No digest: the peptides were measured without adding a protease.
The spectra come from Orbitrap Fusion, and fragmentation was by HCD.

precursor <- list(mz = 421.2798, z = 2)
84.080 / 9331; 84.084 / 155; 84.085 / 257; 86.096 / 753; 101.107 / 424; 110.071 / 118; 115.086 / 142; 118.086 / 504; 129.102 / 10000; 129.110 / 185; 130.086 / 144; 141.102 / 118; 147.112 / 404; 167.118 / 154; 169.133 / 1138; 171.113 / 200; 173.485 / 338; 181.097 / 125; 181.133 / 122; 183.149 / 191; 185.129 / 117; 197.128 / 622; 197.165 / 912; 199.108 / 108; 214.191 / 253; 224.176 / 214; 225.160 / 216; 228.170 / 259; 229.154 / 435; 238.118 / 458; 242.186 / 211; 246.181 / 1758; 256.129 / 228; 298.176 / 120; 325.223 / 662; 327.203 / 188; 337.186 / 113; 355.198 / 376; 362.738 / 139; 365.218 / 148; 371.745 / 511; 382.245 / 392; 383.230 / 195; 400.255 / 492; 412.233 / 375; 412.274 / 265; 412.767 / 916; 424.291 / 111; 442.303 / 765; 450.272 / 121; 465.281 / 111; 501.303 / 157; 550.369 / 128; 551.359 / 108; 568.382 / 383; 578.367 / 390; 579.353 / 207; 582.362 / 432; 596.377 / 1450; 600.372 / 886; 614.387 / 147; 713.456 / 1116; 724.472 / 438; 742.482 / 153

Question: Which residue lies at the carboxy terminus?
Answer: V (valine).

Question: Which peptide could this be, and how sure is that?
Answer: KIGTPVKV
Assignment confidence: confident
Alternative assignments: none found

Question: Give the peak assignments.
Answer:
118.086  y1
246.181  y2
442.303  y4
600.372  y6
713.456  y7
242.186  b2
400.255  b4
596.377  b6
724.472  b7
362.738  b7 2+
228.170  y2-H2O
229.154  y2-NH3
424.291  y4-H2O
582.362  y6-H2O
224.176  b2-H2O
225.160  b2-NH3
382.245  b4-H2O
383.230  b4-NH3
578.367  b6-H2O
579.353  b6-NH3
101.107  a1
214.191  a2
568.382  a6
412.274  prec-H2O 2+
412.767  prec-NH3 2+
238.118  internal GTP-H2O
256.129  internal GTP
298.176  internal TPV
325.223  internal PVK
355.198  internal GTPV
84.080  immonium K-NH3
86.096  immonium L/I

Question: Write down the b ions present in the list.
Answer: b2, b4, b6 and b7.

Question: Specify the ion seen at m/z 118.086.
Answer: At m/z 118.086: y1, corresponding to the last residue (V), charge 1+.